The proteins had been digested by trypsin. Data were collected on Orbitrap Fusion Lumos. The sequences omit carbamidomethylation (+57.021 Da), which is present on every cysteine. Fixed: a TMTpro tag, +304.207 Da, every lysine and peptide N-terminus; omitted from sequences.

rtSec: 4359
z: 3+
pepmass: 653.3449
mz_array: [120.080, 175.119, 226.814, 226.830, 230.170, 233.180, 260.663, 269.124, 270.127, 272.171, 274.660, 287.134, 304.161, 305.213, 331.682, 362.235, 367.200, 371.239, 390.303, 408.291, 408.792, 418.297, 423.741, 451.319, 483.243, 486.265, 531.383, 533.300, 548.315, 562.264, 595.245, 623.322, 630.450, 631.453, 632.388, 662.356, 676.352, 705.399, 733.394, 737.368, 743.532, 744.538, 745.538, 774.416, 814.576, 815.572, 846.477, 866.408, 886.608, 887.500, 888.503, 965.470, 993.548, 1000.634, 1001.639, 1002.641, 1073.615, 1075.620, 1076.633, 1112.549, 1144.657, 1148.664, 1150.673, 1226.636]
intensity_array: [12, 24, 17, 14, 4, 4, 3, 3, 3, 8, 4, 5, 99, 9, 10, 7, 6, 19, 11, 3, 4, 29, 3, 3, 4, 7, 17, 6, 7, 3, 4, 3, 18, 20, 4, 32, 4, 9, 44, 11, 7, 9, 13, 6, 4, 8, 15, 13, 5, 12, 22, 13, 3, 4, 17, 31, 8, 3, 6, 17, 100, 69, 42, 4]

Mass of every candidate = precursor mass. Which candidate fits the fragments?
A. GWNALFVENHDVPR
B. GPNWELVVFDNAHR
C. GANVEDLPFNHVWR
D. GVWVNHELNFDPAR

A, GWNALFVENHDVPR. Matching the b and y ions to the spectrum gives 16 for A, 2 for B, 2 for C and 2 for D.

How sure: firm, 99%
Peak annotations: 120.080 (imm(F)); 175.119 (y1); 272.171 (y2); 305.213 (tag ion); 362.235 (b1); 371.239 (y3); 483.243 (y8++); 486.265 (y4); 548.315 (b2); 623.322 (y5); 662.356 (b3); 705.399 (a4); 733.394 (b4); 737.368 (y6); 846.477 (b5); 866.408 (y7); 965.470 (y8); 993.548 (b6); 1112.549 (y9)
Probable second peptide in the scan: ILVIAADER (2+), giving 304.161 (y2); 531.383 (b2); 630.450 (b3); 743.532 (b4); 814.576 (b5); 1000.634 (b7)